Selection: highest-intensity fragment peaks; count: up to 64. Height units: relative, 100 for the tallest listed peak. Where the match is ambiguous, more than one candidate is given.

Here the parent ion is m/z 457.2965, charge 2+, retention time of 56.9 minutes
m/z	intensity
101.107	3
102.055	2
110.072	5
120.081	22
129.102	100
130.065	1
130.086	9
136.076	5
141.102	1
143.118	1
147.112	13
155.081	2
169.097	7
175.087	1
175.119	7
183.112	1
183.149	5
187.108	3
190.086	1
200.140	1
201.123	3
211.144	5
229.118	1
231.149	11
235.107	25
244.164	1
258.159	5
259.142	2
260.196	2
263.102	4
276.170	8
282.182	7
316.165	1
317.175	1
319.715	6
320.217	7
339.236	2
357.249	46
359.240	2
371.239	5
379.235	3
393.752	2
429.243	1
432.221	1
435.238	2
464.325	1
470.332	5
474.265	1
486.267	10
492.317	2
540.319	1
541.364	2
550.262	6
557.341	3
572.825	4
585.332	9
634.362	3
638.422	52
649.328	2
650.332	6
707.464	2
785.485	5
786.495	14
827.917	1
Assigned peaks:
129.102	y1-H2O
638.422	y6
357.249	y3
120.081	imm(F)
147.112	y1
130.086	y1-NH3
276.170	b2
282.182	int. PAL
319.715	y6 2+
258.159	b2-H2O
470.332	y4
785.485	y7
379.235	int. PALP
101.107	a1
557.341	b5
492.317	int. PALPL
541.364	y5
260.196	y2
259.142	b2-NH3
339.236	y3-H2O
316.165	int. FPA
540.319	b5-NH3
Top candidate: KFPALPLK
How sure: confident
Mods: none; Theoretical neutral mass: 912.5797 Da; Precursor mass error: -1.3 ppm; Matched intensity: 63%; Backbone bonds with an ion: 7 of 7; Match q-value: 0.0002; Measured neutral mass: 912.578 Da; Stretches of unproven order: none

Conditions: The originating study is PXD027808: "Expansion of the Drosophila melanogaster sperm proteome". Organism of origin: Drosophila melanogaster. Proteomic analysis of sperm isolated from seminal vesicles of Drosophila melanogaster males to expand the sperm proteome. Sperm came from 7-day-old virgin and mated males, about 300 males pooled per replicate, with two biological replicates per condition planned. The sample: strain: w1118; material: sperm from seminal vesicles; time: 7 days old; medium: cornmeal medium. Enzymatic digestion was performed using trypsin. For these measurements the instrument was Q Exactive.